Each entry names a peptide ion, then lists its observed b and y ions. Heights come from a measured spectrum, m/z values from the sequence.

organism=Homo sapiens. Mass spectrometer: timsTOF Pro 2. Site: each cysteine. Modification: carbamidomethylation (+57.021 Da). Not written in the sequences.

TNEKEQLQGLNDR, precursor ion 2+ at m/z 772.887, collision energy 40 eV
[216.098, 59] (b2)
[345.140, 53] (b3)
[404.189, 59] (y3)
[473.235, 48] (b4)
[517.273, 40] (y4)
[574.294, 46] (y5)
[602.278, 35] (b5)
[702.353, 100] (y6)
[730.337, 54] (b6)
[815.437, 93] (y7)
[843.421, 44] (b7)
[943.496, 50] (y8)
[971.479, 23] (b8)
[1028.501, 32] (b9)
[1072.538, 31] (y9)
[1141.585, 29] (b10)
[1200.633, 27] (y10)
[1255.628, 53] (b11)
[1329.676, 32] (y11)
[1370.655, 46] (b12)

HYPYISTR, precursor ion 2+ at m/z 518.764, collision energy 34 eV
[276.167, 11] (y2)
[301.130, 22] (b2)
[363.199, 11] (y3)
[476.283, 9] (y4)
[639.346, 20] (y5)
[674.330, 7] (b5)
[736.399, 100] (y6)
[761.362, 6] (b6)
[899.462, 22] (y7)

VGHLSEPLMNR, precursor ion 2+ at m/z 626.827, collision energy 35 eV
[294.156, 93] (b3)
[630.339, 100] (y5)
[759.382, 74] (y6)
[846.414, 63] (y7)
[959.498, 42] (y8)
[1096.557, 56] (y9)

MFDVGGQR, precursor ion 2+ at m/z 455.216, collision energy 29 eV
[279.116, 18] (b2)
[360.199, 14] (y3)
[394.143, 25] (b3)
[417.220, 72] (y4)
[516.289, 67] (y5)
[631.316, 100] (y6)
[778.384, 56] (y7)

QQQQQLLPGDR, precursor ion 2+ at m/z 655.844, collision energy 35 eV
[290.146, 34] (y2)
[347.167, 82] (y3)
[385.183, 38] (b3)
[444.220, 58] (y4)
[513.242, 84] (b4)
[557.304, 78] (y5)
[641.300, 100] (b5)
[670.388, 93] (y6)
[754.384, 30] (b6)
[798.447, 62] (y7)
[867.468, 49] (b7)
[926.505, 59] (y8)
[964.521, 42] (b8)
[1054.564, 66] (y9)